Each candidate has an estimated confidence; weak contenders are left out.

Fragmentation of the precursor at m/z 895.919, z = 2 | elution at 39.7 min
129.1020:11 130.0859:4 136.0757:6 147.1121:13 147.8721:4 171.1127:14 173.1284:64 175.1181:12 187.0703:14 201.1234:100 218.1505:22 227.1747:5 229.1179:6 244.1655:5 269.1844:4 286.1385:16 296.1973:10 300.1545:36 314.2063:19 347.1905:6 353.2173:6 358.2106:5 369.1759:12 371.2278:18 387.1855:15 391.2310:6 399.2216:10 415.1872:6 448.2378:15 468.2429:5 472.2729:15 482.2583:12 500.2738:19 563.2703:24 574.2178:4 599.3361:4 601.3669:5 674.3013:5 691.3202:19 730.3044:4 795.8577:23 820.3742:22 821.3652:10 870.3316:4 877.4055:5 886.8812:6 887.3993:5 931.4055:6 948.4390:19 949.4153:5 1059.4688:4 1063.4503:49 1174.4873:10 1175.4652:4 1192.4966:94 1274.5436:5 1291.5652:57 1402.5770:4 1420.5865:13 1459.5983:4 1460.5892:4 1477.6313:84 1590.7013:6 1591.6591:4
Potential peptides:
1. SLIGEVEDQEQDTEAK (prob. 99%)
Elemental formula: C73H119N19O33
Monoisotopic mass: 1789.8218 Da
Bond coverage: 14 of 15
Stretches of unproven order: S1-L2
Interpreted peaks:
m/z 201.12: b2
m/z 1192.50: y10
m/z 1477.63: y13
m/z 173.13: a2
m/z 1291.57: y11
m/z 1063.45: y9
m/z 300.15: int(IGE)
m/z 563.27: y5
m/z 795.86: y14^2+
m/z 820.37: y7
m/z 218.15: y2
m/z 948.44: y8
m/z 691.32: y6
m/z 500.27: b5
m/z 314.21: b3
m/z 371.23: b4
m/z 286.14: int(GEV)
m/z 448.24: y4
m/z 472.27: a5
m/z 187.07: int(GE)
m/z 171.11: int(IG)
m/z 1420.59: y12
m/z 147.11: y1
m/z 482.26: b5-18
m/z 129.10: y1-18
m/z 399.22: int(IGEV)
m/z 1174.49: y10-18
m/z 296.20: b3-18
m/z 353.22: b4-18
m/z 1590.70: y14
m/z 931.41: y8-17
m/z 229.12: int(EV)
m/z 347.19: y3
m/z 887.40: parent-17^2+
m/z 227.17: int(LI)
m/z 1274.54: y11-17
m/z 674.30: y6-17
m/z 1460.59: y13-17
m/z 1175.47: y10-17
m/z 599.34: b6
m/z 130.09: y1-17
m/z 1402.58: y12-18
m/z 1459.60: y13-18
m/z 730.30: y13-18^2+

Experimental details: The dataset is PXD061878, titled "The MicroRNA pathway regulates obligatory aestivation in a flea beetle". The analysed material came from Psylliodes chrysocephalus. Whole bodies of four females pooled, urea/thiourea extraction, chloroform/methanol precipitation, trypsin digestion in RapiGest, C18 StageTip cleanup; nano-LC reversed phase on Q Exactive HF, data-dependent top-10 HCD, label-free quantification in MaxQuant. Sample details: material: whole body, adult females (pool of 4). The peptides result from digestion with trypsin. How were the ions fragmented? By HCD.